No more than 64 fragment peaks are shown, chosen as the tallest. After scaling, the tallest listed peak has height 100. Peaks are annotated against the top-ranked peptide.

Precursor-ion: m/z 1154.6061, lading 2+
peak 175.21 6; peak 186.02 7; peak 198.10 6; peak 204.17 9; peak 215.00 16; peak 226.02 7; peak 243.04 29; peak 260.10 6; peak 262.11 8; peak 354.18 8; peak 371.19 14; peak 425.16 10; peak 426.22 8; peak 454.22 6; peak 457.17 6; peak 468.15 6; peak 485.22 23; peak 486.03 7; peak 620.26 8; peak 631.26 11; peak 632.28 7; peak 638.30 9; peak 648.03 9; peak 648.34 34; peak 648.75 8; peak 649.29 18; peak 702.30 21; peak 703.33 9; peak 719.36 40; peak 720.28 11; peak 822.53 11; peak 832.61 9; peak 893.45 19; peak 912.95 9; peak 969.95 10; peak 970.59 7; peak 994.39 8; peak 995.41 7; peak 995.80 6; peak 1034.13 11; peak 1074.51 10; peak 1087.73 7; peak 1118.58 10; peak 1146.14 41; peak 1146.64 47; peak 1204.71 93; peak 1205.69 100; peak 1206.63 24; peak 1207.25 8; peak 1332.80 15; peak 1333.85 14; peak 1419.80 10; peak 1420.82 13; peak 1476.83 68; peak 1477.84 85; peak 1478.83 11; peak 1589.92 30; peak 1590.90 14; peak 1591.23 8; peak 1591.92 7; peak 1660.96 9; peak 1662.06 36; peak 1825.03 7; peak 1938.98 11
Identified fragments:
175.21  y1
215.00  a2
226.02  b2-17
243.04  b2
262.11  y2
354.18  b3-17
371.19  b3
425.16  y3
457.17  a4
468.15  b4-17
485.22  b4
486.03  b4+i
631.26  b5-17
638.30  y5
648.34  b5
702.30  b6-17
703.33  b6-17+i
719.36  b6
720.28  b6+i
822.53  y7
832.61  b7
893.45  y8
912.95  y17(2+)
969.95  y18(2+)
994.39  y9
1087.73  b10-17
1204.71  y11
1332.80  y12
1333.85  y12+i
1419.80  y13
1476.83  y14
1589.92  y15
1590.90  y15+i
1660.96  y16
Rank 1: [+57.0215]-NAQNYAIGSKPLTAALNVYSR - tentative
Neutral mass: 2307.198 Da

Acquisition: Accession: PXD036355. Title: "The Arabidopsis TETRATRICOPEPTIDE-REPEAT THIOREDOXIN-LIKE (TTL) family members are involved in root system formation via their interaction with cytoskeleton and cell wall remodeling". The biological source of the sample is Arabidopsis thaliana. Sample conditions: material: seedlings (2-week-old); extract: anti-GFP immunoprecipitate. For digestion, trypsin was used. The instrument was Orbitrap Fusion. Fragment tolerance: 0.5 m/z.